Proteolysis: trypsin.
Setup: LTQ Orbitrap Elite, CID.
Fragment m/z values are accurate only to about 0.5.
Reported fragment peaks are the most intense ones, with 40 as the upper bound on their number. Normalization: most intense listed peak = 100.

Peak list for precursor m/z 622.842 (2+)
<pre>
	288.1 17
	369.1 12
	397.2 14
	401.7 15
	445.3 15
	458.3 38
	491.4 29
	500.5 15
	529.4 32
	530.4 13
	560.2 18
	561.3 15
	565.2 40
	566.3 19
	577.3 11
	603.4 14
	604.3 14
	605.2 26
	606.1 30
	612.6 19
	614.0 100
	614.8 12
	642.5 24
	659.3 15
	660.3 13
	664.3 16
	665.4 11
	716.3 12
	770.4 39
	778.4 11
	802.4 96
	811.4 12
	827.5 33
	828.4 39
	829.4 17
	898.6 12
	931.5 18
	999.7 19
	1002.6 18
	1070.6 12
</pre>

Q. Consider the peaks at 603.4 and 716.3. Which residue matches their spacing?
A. It works out to 112.9, which fits leucine or isoleucine (L/I) (residue mass 113.1).

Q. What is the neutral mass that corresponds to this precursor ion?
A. With 1.00728 as the proton mass, (m/z − 1.00728) × 2 = 1243.669 Da.

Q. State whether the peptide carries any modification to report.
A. Yes, specifically acetylation on K8.

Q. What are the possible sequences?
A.
1) MNTQQLAK[Acetyl]LR: confident, 99%

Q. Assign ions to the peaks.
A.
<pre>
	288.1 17 y2
	369.1 12 n/a
	397.2 14 n/a
	401.7 15 n/a
	445.3 15 n/a
	458.3 38 y3
	491.4 29 n/a
	500.5 15 y8^2
	529.4 32 y4
	530.4 13 y4 iso1
	560.2 18 n/a
	561.3 15 n/a
	565.2 40 n/a
	566.3 19 n/a
	577.3 11 n/a
	603.4 14 b5
	604.3 14 n/a
	605.2 26 n/a
	606.1 30 n/a
	612.6 19 n/a
	614.0 100 precursor-H2O^2
	614.8 12 n/a
	642.5 24 y5
	659.3 15 n/a
	660.3 13 n/a
	664.3 16 n/a
	665.4 11 n/a
	716.3 12 b6
	770.4 39 y6
	778.4 11 n/a
	802.4 96 n/a
	811.4 12 n/a
	827.5 33 n/a
	828.4 39 n/a
	829.4 17 n/a
	898.6 12 y7
	931.5 18 n/a
	999.7 19 y8
	1002.6 18 n/a
	1070.6 12 b9
</pre>

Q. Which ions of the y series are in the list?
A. y2, y3, y4, y5, y6, y7 and y8.

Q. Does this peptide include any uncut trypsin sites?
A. No.

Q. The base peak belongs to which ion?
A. m/z 614.0, ion precursor-H2O^2, the whole peptide after loss of water.

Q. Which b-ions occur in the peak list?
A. b5, b6 and b9.